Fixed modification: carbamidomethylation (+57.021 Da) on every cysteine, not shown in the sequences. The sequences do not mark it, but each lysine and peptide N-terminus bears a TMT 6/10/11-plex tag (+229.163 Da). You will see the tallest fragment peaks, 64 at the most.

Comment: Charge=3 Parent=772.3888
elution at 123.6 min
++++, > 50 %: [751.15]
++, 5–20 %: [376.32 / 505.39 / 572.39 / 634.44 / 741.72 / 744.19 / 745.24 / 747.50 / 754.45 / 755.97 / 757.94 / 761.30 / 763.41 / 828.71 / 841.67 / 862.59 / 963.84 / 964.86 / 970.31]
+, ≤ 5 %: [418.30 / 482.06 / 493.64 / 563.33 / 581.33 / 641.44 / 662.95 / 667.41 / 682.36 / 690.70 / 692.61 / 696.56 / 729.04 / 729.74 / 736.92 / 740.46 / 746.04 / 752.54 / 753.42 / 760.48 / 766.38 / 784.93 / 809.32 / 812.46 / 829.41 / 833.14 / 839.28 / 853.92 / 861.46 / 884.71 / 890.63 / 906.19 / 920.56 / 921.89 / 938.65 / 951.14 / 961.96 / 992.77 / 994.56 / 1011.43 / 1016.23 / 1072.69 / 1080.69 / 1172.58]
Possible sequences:
  SEVM[Oxidation]FFADATSHLEEK [0.98]
PTMs: oxidation on M4
Molecular formula: C97[13C]8H161N21[15N]2O33S
Calculated monoisotopic mass: 2314.1557 Da
Backbone bonds with an ion: 6 of 15
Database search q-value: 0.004
Organism: Homo sapiens
Residues whose order the peaks leave open: S1-D8, T10-H12
Peak assignments: 376.32 y1, 505.39 y2, 634.44 y3, 747.50 y4, 1072.69 y7, 572.39 y8^2, 1172.58 b8, 418.30 a2

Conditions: The sample under study is from Homo sapiens. Protease used: trypsin. Instrument = Orbitrap Fusion Lumos; fragmentation = CID. The fragment scans are low resolution (about ±0.5 m/z).